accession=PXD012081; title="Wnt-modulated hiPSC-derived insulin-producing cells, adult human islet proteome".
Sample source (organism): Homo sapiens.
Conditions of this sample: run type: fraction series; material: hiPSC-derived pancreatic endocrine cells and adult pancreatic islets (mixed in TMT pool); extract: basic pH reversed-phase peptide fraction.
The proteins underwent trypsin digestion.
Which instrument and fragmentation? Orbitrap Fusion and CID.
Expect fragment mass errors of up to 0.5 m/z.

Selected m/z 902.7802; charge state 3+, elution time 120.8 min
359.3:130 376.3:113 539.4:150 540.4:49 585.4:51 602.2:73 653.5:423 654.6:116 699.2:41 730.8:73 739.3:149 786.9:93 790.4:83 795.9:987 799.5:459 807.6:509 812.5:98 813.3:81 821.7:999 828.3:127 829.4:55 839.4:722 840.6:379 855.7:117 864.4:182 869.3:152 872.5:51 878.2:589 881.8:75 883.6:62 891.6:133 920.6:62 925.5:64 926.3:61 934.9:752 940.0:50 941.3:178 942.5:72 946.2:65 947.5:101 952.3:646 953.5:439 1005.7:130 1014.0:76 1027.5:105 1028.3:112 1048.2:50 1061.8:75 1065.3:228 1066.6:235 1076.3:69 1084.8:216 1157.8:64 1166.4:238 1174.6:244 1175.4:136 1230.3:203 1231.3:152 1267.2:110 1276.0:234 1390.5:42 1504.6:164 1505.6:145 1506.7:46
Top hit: [TMT6plex]-EPENEISSDC[Carbamidomethyl]NHLLWNYK[TMT6plex] [0.99]
PTMs: a TMT 6/10/11-plex tag on the N-terminus, carbamidomethylation on C10 and a TMT 6/10/11-plex tag on K18
Chemical formula: C113[13C]8H182N28[15N]2O38S
Calculated mass: 2705.3161 Da
Mass error: +1.0 ppm
Matched intensity: 69%
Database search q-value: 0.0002
Precursor neutral mass: 2705.319 Da
Interpreted peaks: 821.7 b(12) 2+, 795.9 y(10) 2+, 934.9 b(14) 2+, 839.4 y(4), 952.3 y(5), 878.2 b(13) 2+, 953.5 y(5) iso1, 653.5 y(3), 1174.6 y(17) 2+, 1065.3 y(6), 1084.8 b(16) 2+, 1230.3 b(9), 941.3 b(6), 1504.6 b(11), 1231.3 b(9) iso1, 869.3 b(13)-NH3 2+ or b(13)-H2O 2+, 539.4 y(2), 739.3 y(9) 2+, 1505.6 b(11) iso1, 359.3 b(1) or y(1)-NH3, 828.3 b(5), 654.6 y(3) iso1, 376.3 y(1), 1028.3 b(7), 1027.5 b(15) 2+, 812.5 b(12)-H2O 2+, 1061.8 y(15) 2+, 942.5 b(6) iso1, 925.5 b(14)-H2O 2+, 883.6 y(12) 2+, 829.4 b(5) iso1, 585.4 b(3), 940.0 y(13) 2+, 540.4 y(2) iso1, 1390.5 b(10), 699.2 b(4)